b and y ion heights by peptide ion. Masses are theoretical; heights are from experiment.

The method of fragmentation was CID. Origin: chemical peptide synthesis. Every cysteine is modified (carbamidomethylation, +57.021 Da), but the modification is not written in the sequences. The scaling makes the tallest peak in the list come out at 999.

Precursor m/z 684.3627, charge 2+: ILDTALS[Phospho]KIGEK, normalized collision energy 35
(1221.613, 210) = b11;
(1141.550, 230) = y10;
(1092.570, 30) = b10;
(1035.549, 280) = b9;
(1026.523, 360) = y9;
(925.475, 160) = y8;
(922.465, 90) = b8;
(854.438, 150) = y7;
(794.370, 20) = b7;
(741.354, 340) = y6;
(627.371, 999) = b6;
(611.310, 110) = b11 2+;
(574.356, 220) = y5;
(571.279, 919) = y10 2+;
(546.789, 40) = b10 2+;
(518.278, 10) = b9 2+;
(514.287, 949) = b5;
(463.241, 60) = y8 2+;
(461.736, 40) = b8 2+;
(446.261, 140) = y4;
(443.250, 120) = b4;
(427.723, 160) = y7 2+;
(371.181, 70) = y6 2+;
(342.202, 270) = b3;
(333.177, 340) = y3;
(276.155, 50) = y2;
(227.175, 250) = b2

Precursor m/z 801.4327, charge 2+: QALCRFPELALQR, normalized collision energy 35
(1427.746, 294) = b12;
(1299.688, 118) = b11;
(1186.604, 176) = b10;
(1115.567, 118) = b9;
(1002.483, 646) = b8;
(973.547, 705) = y8;
(826.478, 881) = y7;
(776.387, 235) = b6;
(737.403, 176) = y12 2+;
(729.425, 118) = y6;
(714.377, 118) = b12 2+;
(650.348, 59) = b11 2+;
(645.343, 118) = y10 2+;
(629.319, 176) = b5;
(600.383, 999) = y5;
(593.805, 118) = b10 2+;
(565.327, 59) = y9 2+;
(487.299, 118) = y4;
(416.262, 59) = y3;
(413.743, 59) = y7 2+;
(313.187, 59) = b3

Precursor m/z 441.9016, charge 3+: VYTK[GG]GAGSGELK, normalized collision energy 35
(734.383, 40) = b6;
(718.373, 70) = y8;
(663.346, 40) = b5;
(661.352, 30) = y7;
(612.815, 220) = y11 2+;
(606.325, 230) = b4;
(590.314, 420) = y6;
(589.296, 30) = b11 2+;
(533.293, 180) = y5;
(531.283, 999) = y10 2+;
(480.759, 70) = y9 2+;
(446.261, 60) = y4;
(396.206, 40) = b7 2+;
(389.239, 40) = y3;
(367.695, 220) = b6 2+;
(364.187, 50) = b3;
(359.690, 50) = y8 2+;
(332.177, 20) = b5 2+;
(331.179, 50) = y7 2+;
(303.666, 60) = b4 2+;
(295.661, 110) = y6 2+;
(267.150, 50) = y5 2+;
(263.139, 250) = b2;
(260.197, 110) = y2;
(147.113, 10) = y1

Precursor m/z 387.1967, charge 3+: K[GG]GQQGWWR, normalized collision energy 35
(732.358, 40) = y5;
(613.305, 80) = b5;
(604.299, 390) = y4;
(556.284, 70) = b4;
(547.278, 599) = y3;
(493.236, 30) = b7 2+;
(459.222, 20) = y7 2+;
(430.712, 30) = y6 2+;
(428.225, 150) = b3;
(400.196, 330) = b6 2+;
(366.682, 120) = y5 2+;
(361.198, 999) = y2;
(307.156, 350) = b5 2+;
(302.653, 150) = y4 2+;
(300.167, 190) = b2;
(278.646, 220) = b4 2+;
(274.142, 220) = y3 2+;
(214.616, 40) = b3 2+;
(181.103, 30) = y2 2+;
(175.119, 110) = y1

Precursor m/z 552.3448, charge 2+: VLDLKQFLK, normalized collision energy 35
(1004.614, 30) = y8;
(957.577, 310) = b8;
(891.530, 999) = y7;
(844.493, 130) = b7;
(776.503, 390) = y6;
(697.424, 70) = b6;
(663.419, 420) = y5;
(569.366, 40) = b5;
(535.324, 410) = y4;
(502.811, 849) = y8 2+;
(479.292, 20) = b8 2+;
(446.269, 919) = y7 2+;
(441.271, 70) = b4;
(407.265, 80) = y3;
(388.755, 280) = y6 2+;
(332.213, 20) = y5 2+;
(328.187, 470) = b3;
(260.197, 50) = y2;
(213.160, 180) = b2

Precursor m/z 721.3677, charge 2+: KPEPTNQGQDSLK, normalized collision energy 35
(1313.633, 237) = y12;
(1295.623, 225) = b12;
(1216.580, 225) = y11;
(1182.539, 112) = b11;
(1095.506, 487) = b10;
(1087.538, 999) = y10;
(990.485, 25) = y9;
(980.480, 50) = b9;
(889.437, 125) = y8;
(852.421, 25) = b8;
(795.400, 100) = b7;
(775.394, 100) = y7;
(667.341, 112) = b6;
(657.320, 500) = y12 2+;
(648.315, 125) = b12 2+;
(647.336, 175) = y6;
(608.794, 137) = y11 2+;
(591.773, 50) = b11 2+;
(590.314, 75) = y5;
(553.298, 75) = b5;
(544.273, 225) = y10 2+;
(462.256, 125) = y4;
(445.222, 25) = y8 2+;
(355.198, 162) = b3;
(347.229, 300) = y3;
(260.197, 25) = y2;
(226.155, 175) = b2

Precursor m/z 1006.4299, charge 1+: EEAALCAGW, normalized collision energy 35
(802.340, 919) = b8;
(748.345, 350) = y7;
(745.319, 999) = b7;
(677.308, 200) = y6;
(674.281, 500) = b6;
(606.270, 350) = y5;
(514.251, 110) = b5;
(493.186, 759) = y4;
(401.167, 40) = b4;
(333.156, 20) = y3;
(330.130, 50) = b3

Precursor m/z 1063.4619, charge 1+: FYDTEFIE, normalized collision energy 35
(916.393, 999) = y7;
(803.325, 400) = b6;
(753.330, 80) = y6;
(656.256, 130) = b5;
(638.303, 100) = y5;
(537.255, 20) = y4;
(527.214, 10) = b4;
(426.166, 20) = b3

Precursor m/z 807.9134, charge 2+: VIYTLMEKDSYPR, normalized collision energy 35
(1402.667, 180) = y11;
(1343.655, 50) = b11;
(1239.604, 180) = y10;
(1180.592, 50) = b10;
(1138.556, 280) = y9;
(1093.560, 509) = b9;
(1025.472, 749) = y8;
(978.533, 20) = b8;
(894.432, 370) = y7;
(850.438, 50) = b7;
(765.389, 370) = y6;
(758.379, 130) = y12 2+;
(721.395, 70) = b6;
(701.837, 999) = y11 2+;
(637.294, 310) = y5;
(620.306, 230) = y10 2+;
(590.355, 70) = b5;
(569.782, 60) = y9 2+;
(522.267, 709) = y4;
(513.240, 20) = y8 2+;
(477.271, 60) = b4;
(435.235, 60) = y3;
(376.223, 20) = b3;
(272.172, 60) = y2